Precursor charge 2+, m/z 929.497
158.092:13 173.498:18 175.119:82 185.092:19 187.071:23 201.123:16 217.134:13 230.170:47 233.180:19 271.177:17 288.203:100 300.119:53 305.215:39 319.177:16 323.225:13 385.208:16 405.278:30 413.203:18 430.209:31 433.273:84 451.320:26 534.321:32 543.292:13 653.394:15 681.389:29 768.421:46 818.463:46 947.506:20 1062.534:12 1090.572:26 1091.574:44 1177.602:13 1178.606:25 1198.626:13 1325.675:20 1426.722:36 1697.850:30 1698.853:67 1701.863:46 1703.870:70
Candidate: [TMTpro]-QTFSPFGQIMEIR
Chance of being right: 0.99
Modified residues: a TMTpro tag on the N-terminus
Formula: C78[13C]7H133N19[15N]2O23S
Share of listed intensity explained: 44%
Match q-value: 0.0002
Measured neutral mass: 1856.979 Da
Fragment matches: y1-NH3 at 158.092; y1 at 175.119; y2-NH3 at 271.177; y2 at 288.203; tag ion at 305.215; a1 at 405.278; internal-PFGQ at 430.209; b1 at 433.273; b2 at 534.321; internal-PFGQI at 543.292; a3 at 653.394; b3 at 681.389; b4 at 768.421; y9 at 1090.572; y10 at 1177.602

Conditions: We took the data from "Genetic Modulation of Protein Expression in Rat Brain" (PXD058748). Sample: Rattus norvegicus. Experimental condition: material: whole brain. Digestion: trypsin. Data were collected with HCD fragmentation on Orbitrap Fusion.